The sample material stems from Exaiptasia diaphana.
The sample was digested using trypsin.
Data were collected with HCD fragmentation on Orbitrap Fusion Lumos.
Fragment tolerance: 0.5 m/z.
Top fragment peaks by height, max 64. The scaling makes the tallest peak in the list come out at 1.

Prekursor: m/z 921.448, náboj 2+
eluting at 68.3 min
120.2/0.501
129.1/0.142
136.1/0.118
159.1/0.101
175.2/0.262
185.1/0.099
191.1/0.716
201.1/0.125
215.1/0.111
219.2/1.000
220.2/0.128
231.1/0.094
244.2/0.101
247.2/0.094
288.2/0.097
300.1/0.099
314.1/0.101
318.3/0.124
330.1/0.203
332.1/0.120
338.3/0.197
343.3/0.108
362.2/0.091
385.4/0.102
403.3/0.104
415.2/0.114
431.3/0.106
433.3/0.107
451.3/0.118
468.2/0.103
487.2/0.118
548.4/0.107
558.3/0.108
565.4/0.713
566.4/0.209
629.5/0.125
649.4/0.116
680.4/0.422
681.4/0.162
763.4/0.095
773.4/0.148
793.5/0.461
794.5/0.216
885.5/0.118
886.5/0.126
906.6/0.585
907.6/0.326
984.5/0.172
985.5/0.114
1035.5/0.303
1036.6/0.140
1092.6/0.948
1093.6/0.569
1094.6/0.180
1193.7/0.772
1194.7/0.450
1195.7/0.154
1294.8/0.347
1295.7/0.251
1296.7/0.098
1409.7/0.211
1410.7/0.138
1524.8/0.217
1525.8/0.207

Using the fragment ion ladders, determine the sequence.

Precursor neutral mass is 1840.881 Da (m/z 921.448, charge state 2+).

y series, reading in from the C-terminus, initial value water plus a proton (19.018):
y1 175.2: +156.2 = R
y2 338.3: +163.1 = Y
y3 451.3: +113.0 = L/I
y4 565.4: +114.1 = N
y5 680.4: +115.0 = D
y6 793.5: +113.1 = L/I
y7 906.6: +113.1 = L/I
y8 1035.5: +128.9 = E
y9 1092.6: +57.1 = G
y10 1193.7: +101.1 = T
y11 1294.8: +101.1 = T
y12 1409.7: +114.9 = D
y13 1524.8: +115.1 = D
Mass difference, last y ion to MH+: 317.1 = a gap, perhaps M + W

Beginning at a proton (1.007), read the b ions from the N-terminus:
b2 219.2: +218.2 = a gap, perhaps A + F, or A + M(+15.99), or M + S
b3 318.3: +99.1 = V
b4 433.3: +115.0 = D
b6 649.4: +216.1 = a gap, perhaps D + T, or E + S

Combined: {218.2}VDDTTGELLDNLYR. These steps give only the mass of each gap. Any L could be I.

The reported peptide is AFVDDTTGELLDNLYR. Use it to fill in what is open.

AF weighs 218.106, for the gap of 218.2.
Its calculated mass is 1840.884 Da, and the precursor gives 1840.881.

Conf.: almost certain
Fragment matches: 175.2 = y1+ | 338.3 = y2+ | 451.3 = y3+ | 565.4 = y4+ | 680.4 = y5+ | 793.5 = y6+ | 906.6 = y7+ | 1035.5 = y8+ | 1092.6 = y9+ | 1193.7 = y10+ | 1294.8 = y11+ | 1409.7 = y12+ | 1524.8 = y13+ | 219.2 = b2+ | 318.3 = b3+ | 433.3 = b4+ | 649.4 = b6+ | 201.1 = b2-H2O+ | 300.1 = b3-H2O+ | 415.2 = b4-H2O+ | 191.1 = a2+ | 548.4 = b5+ or y4-NH3+ | 120.2 = imm. F | 136.1 = imm. Y | 566.4 = y4+ iso1 | 681.4 = y5+ iso1 | 794.5 = y6+ iso1 | 907.6 = y7+ iso1 | 1036.6 = y8+ iso1 | 1093.6 = y9+ iso1 | 1194.7 = y10+ iso1 | 1295.7 = y11+ iso1 | 1410.7 = y12+ iso1 | 1525.8 = y13+ iso1